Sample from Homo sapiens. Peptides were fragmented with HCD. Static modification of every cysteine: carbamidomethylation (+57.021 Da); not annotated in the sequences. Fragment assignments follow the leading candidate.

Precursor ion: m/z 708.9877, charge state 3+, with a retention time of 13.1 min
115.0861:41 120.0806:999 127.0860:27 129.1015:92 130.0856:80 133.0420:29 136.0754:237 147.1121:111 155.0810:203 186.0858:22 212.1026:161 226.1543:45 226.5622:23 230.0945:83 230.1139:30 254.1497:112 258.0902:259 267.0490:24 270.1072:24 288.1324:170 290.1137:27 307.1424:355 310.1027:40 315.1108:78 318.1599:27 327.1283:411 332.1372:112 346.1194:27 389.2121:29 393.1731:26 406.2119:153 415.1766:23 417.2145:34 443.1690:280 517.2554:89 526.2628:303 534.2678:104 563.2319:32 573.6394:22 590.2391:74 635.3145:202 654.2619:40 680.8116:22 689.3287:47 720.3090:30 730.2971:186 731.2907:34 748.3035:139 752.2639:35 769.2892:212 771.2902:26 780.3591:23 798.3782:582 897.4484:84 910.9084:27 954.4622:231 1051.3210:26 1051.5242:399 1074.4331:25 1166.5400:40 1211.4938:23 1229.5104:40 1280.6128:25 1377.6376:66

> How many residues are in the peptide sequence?
Peptide length = 19 residues.

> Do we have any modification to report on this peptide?
None.

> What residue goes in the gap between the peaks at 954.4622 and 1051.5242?
The two peaks differ by 97.0620; this matches proline (P), residue mass 97.0528.

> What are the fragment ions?
y1 +K	147.1121
y2 +C	307.1424
y3 +V	406.2119
y4 +Q	534.2678
y5 +T	635.3145
y5++	318.1599
y6 +Y	798.3782
y7 +V	897.4484
y8 +G	954.4622
y9 +P	1051.5242
y9++	526.2628
y10 +D	1166.5400
y11 +N	1280.6128
y12 +P	1377.6376
y12++	689.3287
b5	563.2319
b7 +GQ	748.3035
b10 +PND	1074.4331
y1-H2O	129.1015
y1-NH3	130.0856
y2-NH3	290.1137
y6-H2O	780.3591
y9-H2O++	517.2554
y12-NH3++	680.8116
b3-H2O	288.1324
b7-H2O	730.2971
b7-NH3	731.2907
b12-NH3	1211.4938
a7	720.3090
internal-PG-CO	127.0860
internal-PG	155.0810
internal-GQ	186.0858
internal-PN	212.1026
internal-PC-CO	230.0945
internal-TQ	230.1139
internal-PGV	254.1497
internal-PC	258.0902
internal-DPG	270.1072
internal-PCG	315.1108
internal-PND	327.1283
internal-CGQ	346.1194
internal-YTQ	393.1731
internal-PGVY	417.2145
internal-PCGQ	443.1690
internal-PCGQPN	654.2619
imm(F)	120.0806
imm(C(cam))	133.0420
imm(Y)	136.0754

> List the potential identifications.
1. GTFPCGQPNDPGVYTQVCK (confidence 99%)

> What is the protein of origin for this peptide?
Kallikrein-7 (KLK7, P49862), residues 222 to 240.

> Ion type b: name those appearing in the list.
b5, b7 and b10.

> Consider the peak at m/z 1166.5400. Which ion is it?
The identity of the m/z 1166.5400 peak is y10: the last 10 residues (DPGVYTQVCK), charge 1+.

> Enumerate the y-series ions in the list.
y1, y2, y3, y4, y5, y6, y7, y8, y9, y10, y11 and y12.